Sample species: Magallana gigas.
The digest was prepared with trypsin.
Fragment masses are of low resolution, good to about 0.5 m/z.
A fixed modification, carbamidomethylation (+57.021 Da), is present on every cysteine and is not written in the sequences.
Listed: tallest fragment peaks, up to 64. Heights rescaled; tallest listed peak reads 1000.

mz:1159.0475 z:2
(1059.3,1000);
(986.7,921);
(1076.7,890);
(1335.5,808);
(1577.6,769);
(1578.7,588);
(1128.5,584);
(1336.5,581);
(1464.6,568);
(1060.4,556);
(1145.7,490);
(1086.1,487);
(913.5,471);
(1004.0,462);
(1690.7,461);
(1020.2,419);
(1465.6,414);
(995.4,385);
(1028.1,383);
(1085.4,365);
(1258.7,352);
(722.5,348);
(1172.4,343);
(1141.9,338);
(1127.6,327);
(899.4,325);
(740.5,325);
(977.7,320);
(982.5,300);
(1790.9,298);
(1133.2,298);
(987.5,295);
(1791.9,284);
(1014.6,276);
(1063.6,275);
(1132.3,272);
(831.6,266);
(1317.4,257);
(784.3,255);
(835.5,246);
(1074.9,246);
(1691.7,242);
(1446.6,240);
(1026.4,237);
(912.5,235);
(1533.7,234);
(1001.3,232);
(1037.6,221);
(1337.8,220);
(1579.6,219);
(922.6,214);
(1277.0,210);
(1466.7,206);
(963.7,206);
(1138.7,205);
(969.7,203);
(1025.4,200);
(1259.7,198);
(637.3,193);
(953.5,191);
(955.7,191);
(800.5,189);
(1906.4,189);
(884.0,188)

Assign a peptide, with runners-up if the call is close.
LMTPALIIEYICDKEDTYE (very high, 99%)

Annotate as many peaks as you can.
b(7)-18 722.5, b(7) 740.5, y(6) 784.3, b(14)^2 831.6, b(8)-18 835.5, y(7) 899.4, b(16)^2 953.5, b(9) 982.5, y(16)^2 986.7, b(17)^2 1004.0, y(8) 1059.3, y(8) iso1 1060.4, b(10)-18 1127.6, b(10) 1145.7, y(9) 1172.4, b(11) 1258.7, b(11) iso1 1259.7, y(10)-18 1317.4, y(10) 1335.5, y(10) iso1 1336.5, y(11)-18 1446.6, y(11) 1464.6, y(11) iso1 1465.6, b(13) 1533.7, y(12) 1577.6, y(12) iso1 1578.7, y(13) 1690.7, y(13) iso1 1691.7, b(15) 1790.9, b(15) iso1 1791.9

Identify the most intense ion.
At m/z 1059.3 the ion is y(8), which denotes the last 8 residues (CDKEDTYE), charge 1+.